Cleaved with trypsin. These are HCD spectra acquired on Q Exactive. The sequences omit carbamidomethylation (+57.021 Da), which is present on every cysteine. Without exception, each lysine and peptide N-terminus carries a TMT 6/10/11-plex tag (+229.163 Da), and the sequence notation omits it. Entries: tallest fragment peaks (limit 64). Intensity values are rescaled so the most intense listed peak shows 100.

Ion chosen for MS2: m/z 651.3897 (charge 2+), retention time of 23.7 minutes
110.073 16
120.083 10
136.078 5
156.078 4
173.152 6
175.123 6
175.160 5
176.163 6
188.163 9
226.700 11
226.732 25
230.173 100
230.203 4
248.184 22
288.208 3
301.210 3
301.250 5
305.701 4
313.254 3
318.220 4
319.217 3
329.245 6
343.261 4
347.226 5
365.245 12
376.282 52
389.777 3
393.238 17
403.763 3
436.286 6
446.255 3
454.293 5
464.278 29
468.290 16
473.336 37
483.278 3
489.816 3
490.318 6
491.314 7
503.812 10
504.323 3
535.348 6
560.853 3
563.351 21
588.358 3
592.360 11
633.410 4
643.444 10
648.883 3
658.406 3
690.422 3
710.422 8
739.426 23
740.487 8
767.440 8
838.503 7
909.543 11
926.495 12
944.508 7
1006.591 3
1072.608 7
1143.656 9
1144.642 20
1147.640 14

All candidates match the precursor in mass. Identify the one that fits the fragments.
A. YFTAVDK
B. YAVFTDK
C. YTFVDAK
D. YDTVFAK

Choice B (YAVFTDK). For the b and y ions, the match counts are 5 for A, 11 for B, 4 for C and 5 for D.

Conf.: 0.99
Ion assignments:
230.17  tag ion
376.28  y1
464.28  b2
739.43  y4
563.35  b3
393.24  b1
926.50  b6
365.25  a1
592.36  y3
909.54  y6
120.08  Imm-F
710.42  b4
838.50  y5
491.31  y2
436.29  a2
535.35  a3
136.08  Imm-Y